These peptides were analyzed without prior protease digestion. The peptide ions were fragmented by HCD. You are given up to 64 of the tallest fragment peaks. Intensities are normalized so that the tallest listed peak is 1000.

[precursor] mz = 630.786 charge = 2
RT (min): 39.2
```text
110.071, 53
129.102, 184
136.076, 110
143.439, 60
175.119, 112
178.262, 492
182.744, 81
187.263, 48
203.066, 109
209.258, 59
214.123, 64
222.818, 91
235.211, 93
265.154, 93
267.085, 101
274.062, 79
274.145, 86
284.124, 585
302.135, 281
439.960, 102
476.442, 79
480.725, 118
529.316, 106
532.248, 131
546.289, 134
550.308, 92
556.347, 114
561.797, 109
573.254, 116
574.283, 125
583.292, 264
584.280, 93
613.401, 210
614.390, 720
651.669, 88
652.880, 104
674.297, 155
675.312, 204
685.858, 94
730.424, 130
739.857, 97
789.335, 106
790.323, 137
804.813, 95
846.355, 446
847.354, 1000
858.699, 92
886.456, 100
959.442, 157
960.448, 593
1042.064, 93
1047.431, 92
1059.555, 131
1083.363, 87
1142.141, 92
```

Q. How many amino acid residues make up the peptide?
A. 12 residues in total.

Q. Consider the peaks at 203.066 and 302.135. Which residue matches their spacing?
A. Here the gap is 99.069, a match for valine (V) with its residue mass of 99.068.

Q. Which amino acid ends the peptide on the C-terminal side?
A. R, arginine.

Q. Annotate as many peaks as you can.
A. 175.119 = y1 +R | 573.254 = y5 | 674.297 = y6 +T | 789.335 = y7 +D | 846.355 = y8 +G | 959.442 = y9 +L | 203.066 = b2 +DS | 302.135 = b3 +V | 284.124 = b3-H2O | 274.145 = a3 | 110.071 = H immonium

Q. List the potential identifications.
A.
1. DSVLGDTASCHR	confident

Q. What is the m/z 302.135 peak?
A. At m/z 302.135: b3, corresponding to the first 3 residues (DSV), charge 1+.

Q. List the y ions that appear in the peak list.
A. y1, y5, y6, y7, y8 and y9.